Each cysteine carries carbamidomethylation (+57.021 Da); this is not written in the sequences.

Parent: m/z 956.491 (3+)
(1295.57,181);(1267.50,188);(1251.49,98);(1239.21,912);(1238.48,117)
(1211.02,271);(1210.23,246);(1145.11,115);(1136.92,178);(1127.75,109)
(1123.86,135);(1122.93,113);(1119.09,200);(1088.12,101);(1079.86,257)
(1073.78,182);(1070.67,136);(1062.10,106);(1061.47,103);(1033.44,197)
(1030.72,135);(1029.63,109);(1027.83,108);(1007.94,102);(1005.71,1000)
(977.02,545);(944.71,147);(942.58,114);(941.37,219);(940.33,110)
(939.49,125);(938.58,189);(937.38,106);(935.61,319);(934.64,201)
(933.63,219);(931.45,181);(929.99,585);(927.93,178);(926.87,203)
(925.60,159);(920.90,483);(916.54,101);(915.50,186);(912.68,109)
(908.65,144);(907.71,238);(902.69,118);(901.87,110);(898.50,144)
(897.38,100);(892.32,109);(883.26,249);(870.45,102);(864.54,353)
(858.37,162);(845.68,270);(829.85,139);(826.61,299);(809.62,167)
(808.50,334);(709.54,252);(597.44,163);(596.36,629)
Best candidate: no confident match

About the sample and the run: organism=Mus musculus. The enzyme used for digestion was trypsin. The measurements used LTQ Orbitrap Elite as the mass spectrometer and CID for fragmentation. Fragment masses are of low resolution, good to about 0.5 m/z.